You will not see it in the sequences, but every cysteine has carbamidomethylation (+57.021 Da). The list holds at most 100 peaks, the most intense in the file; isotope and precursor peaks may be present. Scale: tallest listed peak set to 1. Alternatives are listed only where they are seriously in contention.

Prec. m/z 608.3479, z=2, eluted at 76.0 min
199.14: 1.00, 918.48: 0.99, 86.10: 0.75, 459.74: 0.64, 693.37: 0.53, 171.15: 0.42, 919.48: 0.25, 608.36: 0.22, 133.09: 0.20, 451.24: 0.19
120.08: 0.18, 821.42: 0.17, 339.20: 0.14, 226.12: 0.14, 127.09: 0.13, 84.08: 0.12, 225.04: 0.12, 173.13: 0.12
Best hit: VVVPQGFSAGVR (90%)
Mods: none | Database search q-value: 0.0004 | Species: Chlamydomonas reinhardtii | Observed mass: 1214.681 Da | Residues whose order the peaks leave open: G6-R12
Labelled peaks:
693.37 y7
821.42 y8
918.48 y9
459.74 y9^2
199.14 b2
451.24 y9-NH3^2
171.15 a2
226.12 int PQ
120.08 imm(F)
919.48 y9 isotope

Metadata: Taxonomy: Chlamydomonas reinhardtii. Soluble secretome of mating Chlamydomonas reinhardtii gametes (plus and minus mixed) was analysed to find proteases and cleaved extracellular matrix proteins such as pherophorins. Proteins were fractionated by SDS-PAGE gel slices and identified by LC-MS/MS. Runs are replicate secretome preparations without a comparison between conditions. Sample details: material: soluble secretome of mating gametes; extract: SDS-PAGE gel slice, tryptic digest. Digestion of the proteins employed trypsin. Acquired on Orbitrap Fusion.